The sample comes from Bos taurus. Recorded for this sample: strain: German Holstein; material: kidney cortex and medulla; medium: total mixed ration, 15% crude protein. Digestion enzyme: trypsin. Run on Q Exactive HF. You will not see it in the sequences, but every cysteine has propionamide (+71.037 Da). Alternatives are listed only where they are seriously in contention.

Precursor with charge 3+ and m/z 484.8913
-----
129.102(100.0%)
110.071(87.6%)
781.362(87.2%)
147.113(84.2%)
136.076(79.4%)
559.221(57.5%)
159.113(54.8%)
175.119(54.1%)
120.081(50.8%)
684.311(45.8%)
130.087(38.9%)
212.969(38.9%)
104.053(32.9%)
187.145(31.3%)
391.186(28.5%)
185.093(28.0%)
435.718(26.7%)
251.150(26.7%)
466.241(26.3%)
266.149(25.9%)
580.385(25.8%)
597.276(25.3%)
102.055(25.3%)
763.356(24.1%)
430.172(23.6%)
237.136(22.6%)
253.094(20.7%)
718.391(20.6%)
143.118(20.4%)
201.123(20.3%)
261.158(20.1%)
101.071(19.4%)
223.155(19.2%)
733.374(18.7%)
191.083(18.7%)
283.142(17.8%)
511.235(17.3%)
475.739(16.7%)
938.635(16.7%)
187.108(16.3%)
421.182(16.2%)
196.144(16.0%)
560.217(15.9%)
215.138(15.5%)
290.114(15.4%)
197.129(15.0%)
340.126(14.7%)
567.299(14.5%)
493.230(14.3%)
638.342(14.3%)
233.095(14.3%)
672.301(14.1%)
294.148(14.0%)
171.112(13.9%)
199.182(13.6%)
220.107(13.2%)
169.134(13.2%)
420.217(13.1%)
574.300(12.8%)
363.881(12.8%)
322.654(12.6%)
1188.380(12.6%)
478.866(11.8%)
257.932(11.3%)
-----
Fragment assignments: 175.119 -> y1+, 466.241 -> y3+, 597.276 -> y4+, 684.311 -> y5+, 781.362 -> y6+, 391.186 -> y6++, 283.142 -> b3+, 430.172 -> b4+, 559.221 -> b5+, 672.301 -> b6+, 763.356 -> y6-H2O+, 101.071 -> immonium Q, 102.055 -> immonium E, 104.053 -> immonium M, 136.076 -> immonium Y
Sequences that fit:
  PNAM[Oxidation]ELPSMYQR 99%
Precursor error: -1.1 ppm
Backbone bonds with an ion: 8 of 11
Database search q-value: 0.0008
Protein: Prohibitin-2 (PHB2, Q2HJ97)
Location: 112-123
Precursor neutral mass: 1451.652 Da
Stretches of unproven order: P1-A3, Y10-Q11